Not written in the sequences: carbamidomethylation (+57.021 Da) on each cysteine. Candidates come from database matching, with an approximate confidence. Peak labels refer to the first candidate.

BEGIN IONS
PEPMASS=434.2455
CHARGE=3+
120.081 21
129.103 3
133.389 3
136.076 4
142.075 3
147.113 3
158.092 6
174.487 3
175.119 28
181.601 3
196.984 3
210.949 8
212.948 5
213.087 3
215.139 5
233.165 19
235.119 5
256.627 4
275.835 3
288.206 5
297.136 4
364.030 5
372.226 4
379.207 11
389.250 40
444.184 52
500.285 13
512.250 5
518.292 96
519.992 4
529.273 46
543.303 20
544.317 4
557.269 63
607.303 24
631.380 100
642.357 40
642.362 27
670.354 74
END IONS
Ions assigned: y(1) +R at 175.119 | y(2) +L at 288.206 | y(3) +T at 389.250 | y(4) +E at 518.292 | y(5) +L at 631.380 | b(4) at 444.184 | b(5) +I at 557.269 | b(6) +L at 670.354 | y(1)-NH3 at 158.092 | y(3)-NH3 at 372.226 | y(4)-H2O at 500.285 | a(5) at 529.273 | a(6) at 642.357 | int(TL) at 215.139
What it could be: {"GDRDILLETLR": "99%"}
Modified residues: none
Formula: C55H97N17O19
Matched intensity: 74%
Bonds covered: 7 of 10
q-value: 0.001
Species: Trichoplusia ni
Observed mass: 1299.715 Da
Order not fixed by the main ion series: G1-D4

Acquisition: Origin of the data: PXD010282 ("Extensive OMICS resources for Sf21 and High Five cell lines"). Organisms in this study: Spodoptera frugiperda and Trichoplusia ni. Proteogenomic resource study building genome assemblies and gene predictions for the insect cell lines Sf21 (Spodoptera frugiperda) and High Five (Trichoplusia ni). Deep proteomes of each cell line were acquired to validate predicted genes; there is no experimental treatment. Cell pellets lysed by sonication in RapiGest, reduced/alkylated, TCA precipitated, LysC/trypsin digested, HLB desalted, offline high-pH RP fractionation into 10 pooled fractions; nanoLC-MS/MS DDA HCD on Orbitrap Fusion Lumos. Digest: trypsin. Fragment peaks have been charge-reduced to 1+ wherever their charge could be determined.